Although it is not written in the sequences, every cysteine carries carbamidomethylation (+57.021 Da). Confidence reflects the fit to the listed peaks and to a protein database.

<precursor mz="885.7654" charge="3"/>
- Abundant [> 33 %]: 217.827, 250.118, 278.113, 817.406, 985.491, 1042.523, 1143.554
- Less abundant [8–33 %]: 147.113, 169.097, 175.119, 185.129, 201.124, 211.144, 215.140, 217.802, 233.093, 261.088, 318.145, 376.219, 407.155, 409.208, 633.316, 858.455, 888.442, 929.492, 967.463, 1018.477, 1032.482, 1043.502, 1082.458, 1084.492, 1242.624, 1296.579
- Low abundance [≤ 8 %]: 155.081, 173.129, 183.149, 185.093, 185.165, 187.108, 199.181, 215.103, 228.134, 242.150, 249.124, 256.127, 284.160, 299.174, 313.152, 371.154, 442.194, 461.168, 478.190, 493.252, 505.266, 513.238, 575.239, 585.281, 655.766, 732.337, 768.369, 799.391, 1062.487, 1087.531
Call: NYEASVDSLTFSVVTGPAPSQEAGTK, probability 0.99
PTMs: none | Theoretical neutral mass: 2654.2712 Da | Precursor mass error: +1.2 ppm | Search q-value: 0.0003 | Source protein: Protein-glutamine gamma-glutamyltransferase 2 (TGM2, P21980) | Position in protein: 49-74 | Organism: Homo sapiens | Precursor neutral mass: 2654.274 Da | Stretches of unproven order: N1-Y2, S5-V13, P19-S20, A23-T25
Annotated peaks: {"y1": 147.113, "internal-GP": 155.081, "internal-PA": 169.097, "internal-SL-28": 173.129, "internal-PS": 185.093, "internal-SV": 187.108, "internal-SL": 201.124, "internal-VD": 215.103, "internal-LT": 215.140, "internal-TF": 249.124, "a2": 250.118, "internal-TGP": 256.127, "b2-17": 261.088, "b2": 278.113, "internal-PSQ": 313.152, "y4": 376.219, "b3": 407.155, "y8^2": 409.208, "internal-PSQE": 442.194, "b4-17": 461.168, "b4": 478.190, "y10^2": 493.252, "y5": 505.266, "y6": 633.316, "y8-18": 799.391, "y8": 817.406, "y9": 888.442, "y10": 985.491, "y11": 1042.523, "b10-18": 1062.487, "y12": 1143.554, "y13": 1242.624, "b12-18": 1296.579}

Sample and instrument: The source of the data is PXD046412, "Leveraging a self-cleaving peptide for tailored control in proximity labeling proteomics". Source species: Homo sapiens. Recorded for this sample: material: cells; extract: streptavidin pull-down of biotinylated proteins. The enzyme used for digestion was trypsin. MS/MS acquired on Q Exactive HF. Fragment peaks have been charge-reduced to 1+ wherever their charge could be determined.